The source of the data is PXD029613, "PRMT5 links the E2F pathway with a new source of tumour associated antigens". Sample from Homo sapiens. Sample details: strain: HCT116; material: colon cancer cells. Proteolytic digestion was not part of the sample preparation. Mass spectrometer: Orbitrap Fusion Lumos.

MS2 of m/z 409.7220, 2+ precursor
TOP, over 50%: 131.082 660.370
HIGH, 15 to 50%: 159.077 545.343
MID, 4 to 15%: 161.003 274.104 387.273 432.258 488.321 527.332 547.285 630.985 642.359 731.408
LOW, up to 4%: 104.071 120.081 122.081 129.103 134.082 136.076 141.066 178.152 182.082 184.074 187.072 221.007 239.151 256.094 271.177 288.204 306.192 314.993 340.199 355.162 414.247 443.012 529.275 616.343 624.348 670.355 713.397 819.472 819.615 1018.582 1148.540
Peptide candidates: {"SADGTVRL": "possible, 50%", "SADGTVRI": "possible, 50%"}
I/L variants: identical fragment masses.
Precursor neutral mass: 817.429 Da
Marked peaks (best match): a2 at 131.08 | b2-18 at 141.07 | b2 at 159.08 | int(AD) at 187.07 | b3-18 at 256.09 | y2-17 at 271.18 | b3 at 274.10 | y2 at 288.20 | y3 at 387.27 | int(GTVR) at 414.25 | y4 at 488.32 | y5-18 at 527.33 | y5 at 545.34 | y6-18 at 642.36 | y6 at 660.37 | y7-18 at 713.40 | y7 at 731.41